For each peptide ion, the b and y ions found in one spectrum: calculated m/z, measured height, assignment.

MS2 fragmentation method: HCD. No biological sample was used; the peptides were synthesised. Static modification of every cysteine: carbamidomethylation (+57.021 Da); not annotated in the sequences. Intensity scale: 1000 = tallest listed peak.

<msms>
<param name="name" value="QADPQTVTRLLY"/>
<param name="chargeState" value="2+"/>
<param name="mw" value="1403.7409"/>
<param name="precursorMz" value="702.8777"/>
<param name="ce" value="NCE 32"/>
<mz>182.081 200.103 295.165 315.130 412.183 497.290 499.257 540.241 545.816 555.799 564.350 603.330 612.341 641.289 665.398 740.357 764.466 865.514 993.573 997.506 1090.625 1110.590 1205.652 1223.674 1276.690</mz>
<intensity>94 169 55 168 55 5 28 9 201 32 72 82 32 7 270 9 235 475 138 14 1000 19 194 8 38</intensity>
<annotation>"y1" "b2" "y2" "b3" "b4" "y8^2" "b9^2" "b5" "y9^2" "b10^2" "y4" "y10^2" "b11^2" "b6" "y5" "b7" "y6" "y7" "y8" "b9" "y9" "b10" "y10" "b11" "y11"</annotation>
</msms>

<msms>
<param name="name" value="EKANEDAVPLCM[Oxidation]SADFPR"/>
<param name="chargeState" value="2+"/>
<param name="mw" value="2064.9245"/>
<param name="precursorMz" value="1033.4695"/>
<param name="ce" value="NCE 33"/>
<mz>175.119 258.145 272.172 329.182 419.240 443.225 534.267 534.272 572.267 687.294 692.336 758.332 839.372 857.400 999.402 1112.486 1209.539 1308.608 1379.645</mz>
<intensity>44 124 133 124 507 33 68 68 80 96 41 72 203 340 77 27 1000 91 92</intensity>
<annotation>"y1" "b2" "y2" "b3" "y3" "b4" "y4" "b10^2" "b5" "b6" "y6" "b7" "y7" "b8" "y8" "y9" "y10" "y11" "y12"</annotation>
</msms>

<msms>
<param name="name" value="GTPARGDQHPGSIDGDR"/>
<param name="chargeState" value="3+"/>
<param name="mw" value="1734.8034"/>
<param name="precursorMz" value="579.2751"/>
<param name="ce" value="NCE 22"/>
<mz>159.076 175.119 327.166 347.167 392.191 408.696 460.720 462.194 477.225 509.247 537.757 541.255 575.278 581.273 627.279 637.815 655.316 662.310 695.329 719.332 781.353 783.374 789.374 816.385 920.433</mz>
<intensity>54 135 30 179 12 1000 605 27 53 65 67 906 33 38 15 25 643 35 265 68 222 41 123 391 342</intensity>
<annotation>"b2" "y1" "b4" "y3" "b8^2" "y8^2" "b9^2" "y4" "y9^2" "b10^2" "b11^2" "y10^2" "y5" "b12^2" "y12^2" "b13^2" "b7" "y6" "b14^2" "y7" "b16^2" "b8" "y15^2" "y8" "b9"</annotation>
</msms>